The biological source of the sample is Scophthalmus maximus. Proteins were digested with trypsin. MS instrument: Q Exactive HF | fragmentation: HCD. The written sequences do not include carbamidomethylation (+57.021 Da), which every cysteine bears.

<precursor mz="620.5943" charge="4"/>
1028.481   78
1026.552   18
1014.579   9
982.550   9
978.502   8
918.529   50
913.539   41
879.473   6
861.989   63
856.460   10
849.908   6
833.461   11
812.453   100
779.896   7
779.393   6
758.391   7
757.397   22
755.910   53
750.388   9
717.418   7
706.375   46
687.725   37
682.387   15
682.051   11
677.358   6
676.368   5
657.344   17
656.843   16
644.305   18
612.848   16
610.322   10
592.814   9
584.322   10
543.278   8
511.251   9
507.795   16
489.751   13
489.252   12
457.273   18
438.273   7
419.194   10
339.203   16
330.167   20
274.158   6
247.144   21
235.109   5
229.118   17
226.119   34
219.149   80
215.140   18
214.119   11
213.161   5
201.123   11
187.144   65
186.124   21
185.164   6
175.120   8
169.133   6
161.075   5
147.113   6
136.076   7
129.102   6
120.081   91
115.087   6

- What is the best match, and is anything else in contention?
  FVGDPQLVLVVQVHDRPEYLR
Confidence in the match: almost certain

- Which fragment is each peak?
  812.453 is y13++, 120.081 is imm. F, 219.149 is a2, 861.989 is y14++, 755.910 is y12++, 918.529 is y15++, 706.375 is y11++, 687.725 is y17+++, 226.119 is internal-PQ, 757.397 is b7, 247.144 is b2, 644.305 is b6, 657.344 is y10++ 13C, 339.203 is internal-PQL, 656.843 is y10++, 833.461 is y6, 419.194 is b4, 856.460 is b8, 592.814 is y9++, 982.550 is y16++, 175.120 is y1, 543.278 is y8++, 136.076 is imm. Y, 438.273 is internal-PQLV, 185.164 is internal-LV-CO, 677.358 is y5, 213.161 is internal-LV

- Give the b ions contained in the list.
  b2, b4, b6, b7 and b8.

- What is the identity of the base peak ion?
  For m/z 812.453, the assignment is y13++: the last 13 residues (LVVQVHDRPEYLR), charge 2+.